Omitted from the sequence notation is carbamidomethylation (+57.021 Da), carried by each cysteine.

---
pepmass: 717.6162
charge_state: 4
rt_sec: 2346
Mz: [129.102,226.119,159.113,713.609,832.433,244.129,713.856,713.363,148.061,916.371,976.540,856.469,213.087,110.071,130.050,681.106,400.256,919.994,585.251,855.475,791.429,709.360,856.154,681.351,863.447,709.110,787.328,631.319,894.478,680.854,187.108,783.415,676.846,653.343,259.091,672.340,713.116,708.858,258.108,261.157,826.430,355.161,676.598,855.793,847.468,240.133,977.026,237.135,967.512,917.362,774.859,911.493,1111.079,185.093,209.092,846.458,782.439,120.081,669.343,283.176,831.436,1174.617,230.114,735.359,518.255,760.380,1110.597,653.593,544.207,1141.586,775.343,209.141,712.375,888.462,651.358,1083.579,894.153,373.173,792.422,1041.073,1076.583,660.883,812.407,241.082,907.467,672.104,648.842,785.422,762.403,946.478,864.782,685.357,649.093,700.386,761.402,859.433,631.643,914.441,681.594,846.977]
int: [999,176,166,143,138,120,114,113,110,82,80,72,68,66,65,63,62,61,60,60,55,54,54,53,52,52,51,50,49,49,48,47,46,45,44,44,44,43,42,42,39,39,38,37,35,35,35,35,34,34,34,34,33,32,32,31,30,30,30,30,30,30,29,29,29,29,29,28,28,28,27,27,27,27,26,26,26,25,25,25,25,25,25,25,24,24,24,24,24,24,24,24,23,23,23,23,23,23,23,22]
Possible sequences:
- [Acetyl]-SDKPDMAEIEKFDKSKLKKTETQE, probability 98%
Modified residues: acetylation on the N-terminus; Theoretical neutral mass: 2866.4270 Da; Error: +3.0 ppm; Bonds covered: 15 of 23; Taxon: Homo sapiens
Fragment assignments: 148.061 y1, 735.359 y6, 863.447 y7, 976.540 y8, 791.429 y13 2+, 855.475 y14 2+, 919.994 y15 2+, 651.358 y16 3+, 1041.073 y17 2+, 1076.583 y18 2+, 832.433 y21 3+, 685.357 y23 4+, 130.050 b1, 373.173 b3, 585.251 b5, 787.328 b7, 916.371 b8, 774.859 b13 2+, 946.478 b16 2+, 631.319 b16 3+, 864.782 b22 3+, 907.467 b23 3+, 258.108 y2-H2O, 259.091 y2-NH3, 1174.617 y10-NH3, 846.458 y14-H2O 2+, 846.977 y14-NH3 2+, 911.493 y15-NH3 2+, 355.161 b3-H2O, 713.116 p-H2O 4+, 713.363 p-NH3 4+, 544.207 internal PDMAE, 120.081 Imm-F, 713.609 p-NH3 4+ M+1, 713.856 p-NH3 4+ M+2

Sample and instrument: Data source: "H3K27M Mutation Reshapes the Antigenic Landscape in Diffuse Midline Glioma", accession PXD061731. The specimen is from Homo sapiens. Sample details: strain: BT245; material: cells; genotype: H3K27M knockout (mutant H3F3A allele disrupted); health: diffuse midline glioma, H3K27-altered; treatment: untreated; medium: tumour stem medium; extract: HLA class I immunoprecipitation (W6/32). Digestion enzyme: none used. Acquired on Orbitrap Exploris 480 with HCD.